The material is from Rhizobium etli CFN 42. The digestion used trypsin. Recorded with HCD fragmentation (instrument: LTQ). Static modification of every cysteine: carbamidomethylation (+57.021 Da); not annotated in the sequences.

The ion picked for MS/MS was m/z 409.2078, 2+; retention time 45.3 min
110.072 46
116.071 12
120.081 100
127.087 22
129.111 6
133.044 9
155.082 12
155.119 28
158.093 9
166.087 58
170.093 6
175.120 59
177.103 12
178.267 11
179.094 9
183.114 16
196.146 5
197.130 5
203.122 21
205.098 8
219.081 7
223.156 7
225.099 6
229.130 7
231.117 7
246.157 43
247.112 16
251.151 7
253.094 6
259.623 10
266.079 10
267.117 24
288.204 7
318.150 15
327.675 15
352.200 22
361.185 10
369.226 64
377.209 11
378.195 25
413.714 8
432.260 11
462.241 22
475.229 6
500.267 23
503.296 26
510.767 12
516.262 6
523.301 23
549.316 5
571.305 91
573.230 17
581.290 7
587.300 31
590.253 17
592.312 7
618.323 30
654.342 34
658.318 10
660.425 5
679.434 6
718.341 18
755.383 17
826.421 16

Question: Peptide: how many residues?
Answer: It contains 7 residues.

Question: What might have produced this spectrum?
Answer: VM(ox)AMPPR - near certain

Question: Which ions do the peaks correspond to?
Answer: 571.305 y5; 369.226 y3; 175.120 y1; 654.342 y6-CH4SO; 500.267 y4; 352.200 y3-NH3; 718.341 y6; 247.112 b2; 183.114 b2-CH4SO; 318.150 b3; 377.209 p-CH4SO²⁺; 158.093 y1-NH3
Probably mixed in: FGPPAHDASVAR (3+, m/z 408.88): 205.098 b2; 246.157 y2; 432.260 y4; 503.296 y5; 618.323 y6; 755.383 y7; 826.421 y8